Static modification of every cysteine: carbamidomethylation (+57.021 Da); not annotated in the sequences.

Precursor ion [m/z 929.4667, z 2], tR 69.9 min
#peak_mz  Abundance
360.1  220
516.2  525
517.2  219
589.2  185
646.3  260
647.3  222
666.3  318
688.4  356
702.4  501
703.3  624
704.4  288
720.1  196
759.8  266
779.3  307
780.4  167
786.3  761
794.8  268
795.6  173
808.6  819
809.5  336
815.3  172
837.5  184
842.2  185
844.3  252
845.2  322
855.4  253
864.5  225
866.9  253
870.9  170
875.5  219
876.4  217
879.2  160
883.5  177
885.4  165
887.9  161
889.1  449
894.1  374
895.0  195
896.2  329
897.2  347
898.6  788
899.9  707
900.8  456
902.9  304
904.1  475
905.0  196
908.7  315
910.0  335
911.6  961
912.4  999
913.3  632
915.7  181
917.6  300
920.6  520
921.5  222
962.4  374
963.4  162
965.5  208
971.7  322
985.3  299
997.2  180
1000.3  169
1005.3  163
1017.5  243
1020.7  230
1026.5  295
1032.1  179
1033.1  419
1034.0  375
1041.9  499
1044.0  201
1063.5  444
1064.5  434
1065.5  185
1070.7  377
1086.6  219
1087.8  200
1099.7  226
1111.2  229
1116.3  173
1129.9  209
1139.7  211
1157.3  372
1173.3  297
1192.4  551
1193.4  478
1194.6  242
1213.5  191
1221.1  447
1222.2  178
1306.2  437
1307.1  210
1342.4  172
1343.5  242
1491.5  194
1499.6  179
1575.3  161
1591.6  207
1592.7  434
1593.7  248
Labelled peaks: 360.1 -> y3 | 516.2 -> y5 | 517.2 -> y5 M+1 | 666.3 -> b6 | 702.4 -> y6 | 815.3 -> y7 | 879.2 -> b8-NH3 | 896.2 -> b8 | 920.6 -> precursor-H2O(2+) | 962.4 -> y8 | 963.4 -> y8 M+1 | 1026.5 -> b9-NH3 | 1063.5 -> y9 | 1192.4 -> y10 | 1193.4 -> y10 M+1 | 1342.4 -> b11 | 1591.6 -> y14
Proposed peptide: HETANIETFLWGVANR (very likely, 90%)
Modified residues: none | Monoisotopic mass: 1856.9169 Da | Observed mass: 1856.919 Da

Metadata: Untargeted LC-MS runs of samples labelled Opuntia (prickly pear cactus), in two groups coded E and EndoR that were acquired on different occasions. The protease here was trypsin. Fragmentation | CID. Fragment masses are of low resolution, good to about 0.5 m/z.